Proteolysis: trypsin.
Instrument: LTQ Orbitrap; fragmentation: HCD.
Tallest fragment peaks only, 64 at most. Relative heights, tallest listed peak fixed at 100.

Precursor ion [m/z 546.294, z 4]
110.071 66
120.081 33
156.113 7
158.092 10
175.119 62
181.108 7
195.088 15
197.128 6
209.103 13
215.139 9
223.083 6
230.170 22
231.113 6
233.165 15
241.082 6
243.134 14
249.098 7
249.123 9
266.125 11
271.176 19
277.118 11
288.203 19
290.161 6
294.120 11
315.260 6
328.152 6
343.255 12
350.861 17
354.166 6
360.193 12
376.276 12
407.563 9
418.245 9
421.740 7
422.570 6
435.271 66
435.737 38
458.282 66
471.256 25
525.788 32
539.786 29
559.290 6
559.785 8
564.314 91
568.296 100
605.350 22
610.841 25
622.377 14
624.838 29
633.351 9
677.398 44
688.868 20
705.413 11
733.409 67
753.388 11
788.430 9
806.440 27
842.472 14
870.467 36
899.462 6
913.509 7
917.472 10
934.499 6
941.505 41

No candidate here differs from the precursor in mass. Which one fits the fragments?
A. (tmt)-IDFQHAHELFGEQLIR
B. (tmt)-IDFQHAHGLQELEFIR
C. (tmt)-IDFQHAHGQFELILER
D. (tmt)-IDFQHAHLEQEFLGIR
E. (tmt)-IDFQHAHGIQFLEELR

B. b and y ions with a match: 12 for A, 21 for B, 12 for C, 12 for D and 17 for E.

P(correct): 0.99
Fragment annotation: 568.296 b8^2, 564.314 y4, 733.409 b4, 435.271 y3, 458.282 b2, 110.071 immonium H, 175.119 y1, 677.398 y5, 941.505 b6, 435.737 b5^2, 870.467 b5, 120.081 immonium F, 539.786 b7^2, 624.838 b9^2, 806.440 y6, 471.256 b6^2, 230.170 whole tag, 605.350 b3, 688.868 b10^2, 288.203 y2, 271.176 y2-NH3, 195.088 int. HG, 243.134 int. EL, 842.472 a5, 209.103 int. HA, 360.193 b7^3, 343.255 b1, 705.413 a4, 277.118 int. EF, 753.388 b11^2, 266.125 int. QH, 158.092 y1-NH3, 917.472 y7-NH3, 788.430 y6-H2O, 249.123 int. EF-CO, 215.139 int. EL-CO, 418.245 y3-NH3, 559.785 b8-NH3^2, 181.108 int. HA-CO, 913.509 a6, 934.499 y7, 559.290 b8-H2O^2, 315.260 a1